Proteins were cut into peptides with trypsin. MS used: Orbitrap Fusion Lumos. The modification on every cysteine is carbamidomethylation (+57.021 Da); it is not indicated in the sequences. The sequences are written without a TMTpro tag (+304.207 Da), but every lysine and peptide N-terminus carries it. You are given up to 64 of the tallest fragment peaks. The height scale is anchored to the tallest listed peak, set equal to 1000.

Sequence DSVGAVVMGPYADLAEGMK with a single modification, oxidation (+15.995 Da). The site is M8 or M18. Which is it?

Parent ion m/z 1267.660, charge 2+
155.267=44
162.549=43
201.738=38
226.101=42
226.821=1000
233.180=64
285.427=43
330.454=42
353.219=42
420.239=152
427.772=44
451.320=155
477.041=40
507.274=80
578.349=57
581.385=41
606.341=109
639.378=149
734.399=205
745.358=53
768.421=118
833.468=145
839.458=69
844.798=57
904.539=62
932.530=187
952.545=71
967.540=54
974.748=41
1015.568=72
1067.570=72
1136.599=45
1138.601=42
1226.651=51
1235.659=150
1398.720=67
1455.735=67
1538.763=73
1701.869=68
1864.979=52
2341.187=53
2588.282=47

The fragment evidence, y(3) at 639.378, y(4) at 768.421 and y(7) at 1067.570, agrees with M8 but not with M18. Site = M8; peptide = DSVGAVVM(+15.99)GPYADLAEGMK.

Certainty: near certain
Matched peaks:
420.239: b(1)
451.320: y(1)
507.274: b(2)
578.349: a(3)
606.341: b(3)
639.378: y(3)
734.399: b(5)
768.421: y(4)
833.468: b(6)
839.458: y(5)
904.539: a(7)
932.530: b(7)
952.545: y(6)
1015.568: b(8)-CH4SO
1067.570: y(7)
1136.599: b(9)
1138.601: y(8)
1235.659: precursor-CH4SO++
1398.720: y(10)
1455.735: y(11)
1701.869: y(13)
1864.979: y(16)-CH4SO